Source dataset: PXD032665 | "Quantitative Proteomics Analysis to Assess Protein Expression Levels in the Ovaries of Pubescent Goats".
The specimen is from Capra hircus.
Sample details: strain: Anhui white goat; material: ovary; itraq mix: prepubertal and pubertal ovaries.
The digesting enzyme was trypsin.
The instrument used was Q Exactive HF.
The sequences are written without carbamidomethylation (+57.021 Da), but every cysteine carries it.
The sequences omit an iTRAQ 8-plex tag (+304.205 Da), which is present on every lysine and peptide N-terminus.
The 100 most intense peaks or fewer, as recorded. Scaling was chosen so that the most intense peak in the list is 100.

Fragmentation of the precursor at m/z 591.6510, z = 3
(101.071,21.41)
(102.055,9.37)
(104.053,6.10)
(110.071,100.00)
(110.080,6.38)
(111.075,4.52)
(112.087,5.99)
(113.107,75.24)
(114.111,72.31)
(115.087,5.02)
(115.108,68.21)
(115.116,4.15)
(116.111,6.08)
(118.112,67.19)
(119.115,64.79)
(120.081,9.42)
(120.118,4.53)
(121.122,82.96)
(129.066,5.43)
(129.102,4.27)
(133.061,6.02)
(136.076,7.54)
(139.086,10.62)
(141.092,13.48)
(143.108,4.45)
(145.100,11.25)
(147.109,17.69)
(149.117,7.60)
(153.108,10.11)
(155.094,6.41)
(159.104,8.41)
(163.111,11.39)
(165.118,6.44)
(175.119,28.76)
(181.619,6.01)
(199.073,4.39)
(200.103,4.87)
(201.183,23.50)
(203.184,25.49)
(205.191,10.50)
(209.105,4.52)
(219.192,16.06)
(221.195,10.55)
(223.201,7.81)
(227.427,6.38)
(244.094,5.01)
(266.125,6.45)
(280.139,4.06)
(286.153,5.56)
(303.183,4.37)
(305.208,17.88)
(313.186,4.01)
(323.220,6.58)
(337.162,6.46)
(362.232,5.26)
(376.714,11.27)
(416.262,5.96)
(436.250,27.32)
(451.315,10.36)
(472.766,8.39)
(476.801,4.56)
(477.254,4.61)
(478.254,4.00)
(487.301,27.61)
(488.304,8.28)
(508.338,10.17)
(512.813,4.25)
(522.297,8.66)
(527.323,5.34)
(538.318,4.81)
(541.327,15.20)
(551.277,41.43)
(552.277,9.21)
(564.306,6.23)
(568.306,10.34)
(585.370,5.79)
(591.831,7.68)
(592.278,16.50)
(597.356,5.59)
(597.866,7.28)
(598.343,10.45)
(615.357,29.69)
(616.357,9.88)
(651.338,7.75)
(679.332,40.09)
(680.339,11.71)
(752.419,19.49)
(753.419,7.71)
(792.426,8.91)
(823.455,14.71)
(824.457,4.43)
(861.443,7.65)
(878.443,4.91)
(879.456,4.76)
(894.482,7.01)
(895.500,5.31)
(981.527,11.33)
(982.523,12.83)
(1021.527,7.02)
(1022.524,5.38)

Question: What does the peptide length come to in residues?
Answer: 13 residues.

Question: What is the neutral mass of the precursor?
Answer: Multiplying (m/z − 1.00728) by 3 gives a neutral mass of 1771.931 Da.

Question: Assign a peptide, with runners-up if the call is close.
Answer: MDQLSAAHQALQR (prob. 0.99)

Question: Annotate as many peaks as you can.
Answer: 101.071 = immonium Q | 104.053 = immonium M | 110.071 = immonium H | 111.075 = immonium H M+1 | 112.087 = immonium R-NH3 | 113.107 = tag reporter | 114.111 = tag reporter | 115.108 = tag reporter | 115.116 = tag reporter | 116.111 = tag reporter | 118.112 = tag reporter | 119.115 = tag reporter | 120.118 = tag reporter | 121.122 = tag reporter | 175.119 = y1 | 200.103 = internal-QA | 209.105 = internal-AH | 244.094 = internal-DQ | 266.125 = internal-HQ | 280.139 = internal-AAH | 286.153 = y2-NH3 | 303.183 = y2 | 313.186 = internal-QAL | 337.162 = internal-AHQ | 376.714 = y6 2+ | 416.262 = y3 | 436.250 = b1 | 487.301 = y4 | 488.304 = y4 M+1 | 551.277 = b2 | 552.277 = b2 M+1 | 598.343 = y5-NH3 | 615.357 = y5 | 616.357 = y5 M+1 | 651.338 = a3 | 679.332 = b3 | 680.339 = b3 M+1 | 752.419 = y6 | 753.419 = y6 M+1 | 792.426 = b4 | 823.455 = y7 | 824.457 = y7 M+1 | 861.443 = b5-H2O | 894.482 = y8 | 981.527 = y9 | 982.523 = y9 M+1 | 1021.527 = b7 | 1022.524 = b7 M+1

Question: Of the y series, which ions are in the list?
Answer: y1, y2, y3, y4, y5, y6, y7, y8 and y9.

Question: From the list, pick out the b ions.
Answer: b1, b2, b3, b4 and b7.

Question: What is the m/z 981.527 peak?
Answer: The ion y9 accounts for m/z 981.527: the last 9 residues (SAAHQALQR), charge 1+.